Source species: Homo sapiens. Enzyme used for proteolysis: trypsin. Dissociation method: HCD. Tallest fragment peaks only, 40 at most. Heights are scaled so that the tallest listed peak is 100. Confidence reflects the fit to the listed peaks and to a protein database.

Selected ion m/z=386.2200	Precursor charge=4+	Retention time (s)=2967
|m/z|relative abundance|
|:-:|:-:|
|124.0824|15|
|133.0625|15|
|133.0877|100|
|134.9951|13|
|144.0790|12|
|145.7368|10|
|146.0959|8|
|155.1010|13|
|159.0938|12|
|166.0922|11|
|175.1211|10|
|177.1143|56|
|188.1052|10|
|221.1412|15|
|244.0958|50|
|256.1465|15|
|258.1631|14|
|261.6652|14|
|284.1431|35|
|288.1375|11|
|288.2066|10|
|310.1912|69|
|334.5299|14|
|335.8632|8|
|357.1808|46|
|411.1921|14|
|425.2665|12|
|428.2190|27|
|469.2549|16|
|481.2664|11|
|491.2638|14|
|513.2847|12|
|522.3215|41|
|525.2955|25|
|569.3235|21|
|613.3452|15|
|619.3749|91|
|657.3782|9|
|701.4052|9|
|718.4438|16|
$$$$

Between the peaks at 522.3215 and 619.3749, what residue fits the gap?
The residue matching the gap of 97.0534 is proline (P), residue mass 97.0528.

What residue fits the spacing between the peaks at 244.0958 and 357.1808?
Difference 113.0850, in line with leucine or isoleucine (L/I) (residue mass 113.0841).

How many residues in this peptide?
13 residues long.

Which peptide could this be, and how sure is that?
DQLALPWVPPHLR, probability 0.90

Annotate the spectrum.
- 175.1211: y1
- 288.2066: y2
- 425.2665: y3
- 522.3215: y4
- 261.6652: y4^2
- 619.3749: y5
- 310.1912: y5^2
- 718.4438: y6
- 334.5299: y8^3
- 244.0958: b2
- 357.1808: b3
- 428.2190: b4
- 411.1921: b4-NH3
- 256.1465: int(PW-CO)
- 284.1431: int(PW)
- 159.0938: imm. W

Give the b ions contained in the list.
b2, b3 and b4.

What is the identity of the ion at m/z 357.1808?
That's b3 at m/z 357.1808, in other words the first 3 residues (DQL), charge 1+.